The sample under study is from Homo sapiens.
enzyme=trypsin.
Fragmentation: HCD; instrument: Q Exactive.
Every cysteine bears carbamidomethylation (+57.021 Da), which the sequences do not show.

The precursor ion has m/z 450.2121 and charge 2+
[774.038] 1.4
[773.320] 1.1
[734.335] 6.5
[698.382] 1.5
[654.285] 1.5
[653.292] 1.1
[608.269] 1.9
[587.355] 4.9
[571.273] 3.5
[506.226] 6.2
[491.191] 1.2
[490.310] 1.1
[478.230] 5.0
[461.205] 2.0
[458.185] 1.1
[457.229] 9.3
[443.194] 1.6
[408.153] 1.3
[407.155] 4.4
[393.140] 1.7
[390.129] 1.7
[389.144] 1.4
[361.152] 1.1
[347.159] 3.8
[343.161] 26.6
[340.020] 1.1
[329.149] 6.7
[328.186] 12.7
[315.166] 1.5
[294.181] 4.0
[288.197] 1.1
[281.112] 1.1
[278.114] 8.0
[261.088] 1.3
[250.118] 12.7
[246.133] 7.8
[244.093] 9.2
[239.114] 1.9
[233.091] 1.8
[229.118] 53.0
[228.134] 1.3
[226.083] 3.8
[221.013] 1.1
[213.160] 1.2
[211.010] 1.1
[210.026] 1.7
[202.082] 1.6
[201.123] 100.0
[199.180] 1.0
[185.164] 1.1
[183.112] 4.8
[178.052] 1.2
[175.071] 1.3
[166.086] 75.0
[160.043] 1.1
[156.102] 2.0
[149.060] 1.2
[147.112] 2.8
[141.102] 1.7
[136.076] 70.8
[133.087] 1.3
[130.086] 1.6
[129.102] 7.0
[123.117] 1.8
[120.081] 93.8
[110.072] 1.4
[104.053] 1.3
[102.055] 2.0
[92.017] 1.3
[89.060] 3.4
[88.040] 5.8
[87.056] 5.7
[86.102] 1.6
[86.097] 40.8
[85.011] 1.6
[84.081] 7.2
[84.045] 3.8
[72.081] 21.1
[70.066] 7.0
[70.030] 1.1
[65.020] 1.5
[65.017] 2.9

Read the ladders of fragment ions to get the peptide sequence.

At charge 2+, a precursor m/z of 450.2121 gives a neutral mass of 898.410 Da.

Start at 19.018 (water plus a proton) and follow the y series from the C-terminus:
y1 166.086: +147.068 = F
y2 329.149: +163.063 = Y
y3 443.194: +114.045 = N
MH+ exceeds the last y ion by 456.22, corresponding to an unassigned stretch

b-ion series, N-terminus onward, starting at 1.007 (a proton):
b2 229.118: +228.111 = perhaps D + L/I, or E + V, or M + P (order unknown)
b3 328.186: +99.068 = V
b4 457.229: +129.043 = E
b5 571.273: +114.044 = N
b6 734.335: +163.062 = Y
The last b ion falls 147.07 short of MH+ minus water, which corresponds to F

What the steps support is [228.111]VENYF; they leave the rest open.

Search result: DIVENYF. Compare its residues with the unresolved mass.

228.111 = DI (calculated 228.111)
Its calculated mass is 898.407 Da, and the precursor gives 898.410.

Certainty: fairly high, 90%
Annotation: immonium V = 72.081 | immonium E-H2O = 84.045 | immonium L/I = 86.097 | immonium N = 87.056 | a1 = 88.040 | immonium E = 102.055 | immonium F = 120.081 | immonium Y = 136.076 | y1 = 166.086 | int IV-CO = 185.164 | a2 = 201.123 | int IV = 213.160 | int EN-H2O = 226.083 | b2 = 229.118 | int EN = 244.093 | int NY-CO = 250.118 | int NY = 278.114 | b3 = 328.186 | y2 = 329.149 | int VEN = 343.161 | int ENY-H2O = 389.144 | int ENY = 407.155 | y3 = 443.194 | b4 = 457.229 | int VENY = 506.226 | b5 = 571.273 | y5-H2O = 653.292 | b6 = 734.335